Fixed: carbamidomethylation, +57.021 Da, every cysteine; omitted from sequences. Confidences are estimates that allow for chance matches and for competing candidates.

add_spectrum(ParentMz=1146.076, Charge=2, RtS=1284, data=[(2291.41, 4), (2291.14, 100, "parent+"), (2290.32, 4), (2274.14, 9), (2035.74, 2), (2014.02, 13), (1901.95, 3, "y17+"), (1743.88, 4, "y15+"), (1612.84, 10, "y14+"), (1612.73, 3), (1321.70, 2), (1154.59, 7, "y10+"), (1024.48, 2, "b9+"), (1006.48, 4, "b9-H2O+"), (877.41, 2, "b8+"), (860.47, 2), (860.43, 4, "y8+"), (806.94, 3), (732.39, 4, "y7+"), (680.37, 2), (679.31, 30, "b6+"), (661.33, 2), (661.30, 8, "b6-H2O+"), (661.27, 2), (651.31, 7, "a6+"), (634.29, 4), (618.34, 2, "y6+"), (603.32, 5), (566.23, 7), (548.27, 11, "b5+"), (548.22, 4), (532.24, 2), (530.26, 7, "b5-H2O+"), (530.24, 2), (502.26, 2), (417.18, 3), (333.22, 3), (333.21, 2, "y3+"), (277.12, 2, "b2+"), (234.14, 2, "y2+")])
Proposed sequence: FEISAMPTFLFFQNGEVVSK
Chance of being right: 99%
Mods: none
Elemental formula: C108H159N23O30S
Theoretical neutral mass: 2290.1344 Da
Explained intensity: 73%

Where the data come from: Proteolytic enzyme: trypsin. These are CID spectra acquired on autoflex.